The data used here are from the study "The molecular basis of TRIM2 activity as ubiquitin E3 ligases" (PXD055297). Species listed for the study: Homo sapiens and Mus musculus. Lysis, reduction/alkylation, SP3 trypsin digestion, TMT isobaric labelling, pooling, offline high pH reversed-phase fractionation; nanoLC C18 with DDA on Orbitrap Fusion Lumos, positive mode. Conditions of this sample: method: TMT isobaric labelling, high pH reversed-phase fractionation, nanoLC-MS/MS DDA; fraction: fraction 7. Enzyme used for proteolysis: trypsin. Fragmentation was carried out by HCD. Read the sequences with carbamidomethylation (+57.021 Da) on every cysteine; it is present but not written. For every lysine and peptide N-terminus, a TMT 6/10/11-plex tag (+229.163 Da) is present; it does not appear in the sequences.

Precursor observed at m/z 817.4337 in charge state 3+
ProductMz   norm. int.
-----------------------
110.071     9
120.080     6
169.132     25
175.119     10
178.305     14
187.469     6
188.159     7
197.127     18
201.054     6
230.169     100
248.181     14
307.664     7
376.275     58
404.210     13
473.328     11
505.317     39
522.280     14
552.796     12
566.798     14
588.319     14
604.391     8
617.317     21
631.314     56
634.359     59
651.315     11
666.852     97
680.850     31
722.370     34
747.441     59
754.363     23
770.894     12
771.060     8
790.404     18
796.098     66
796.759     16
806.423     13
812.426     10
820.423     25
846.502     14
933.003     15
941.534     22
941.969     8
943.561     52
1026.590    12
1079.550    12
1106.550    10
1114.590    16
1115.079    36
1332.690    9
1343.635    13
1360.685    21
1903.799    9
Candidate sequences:
  YEERPVEEVM(ox)PVLEEK, probability 99%
Modified residues: oxidation on M10
Chemical formula: C103[13C]8H178N22[15N]2O35S
Monoisotopic mass: 2449.2816 Da
Mass error: -1.0 ppm
Bond coverage: 12 of 15
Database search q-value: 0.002
Species: Mus musculus
Order not fixed by the main ion series: Y1-E2, P5-E7
Peak annotations: 169.132 (internal PV-CO), 197.127 (internal PV), 230.169 (intact tag), 376.275 (y1), 404.210 (b4 2+), 505.317 (y2), 522.280 (b2), 566.798 (b7 2+), 631.314 (b8 2+), 634.359 (y3), 651.315 (b3), 680.850 (b9 2+), 747.441 (y4), 754.363 (b10 2+), 796.098 (precursor-CH4SO 3+), 846.502 (y5), 943.561 (y6), 1332.690 (a9), 1360.685 (b9)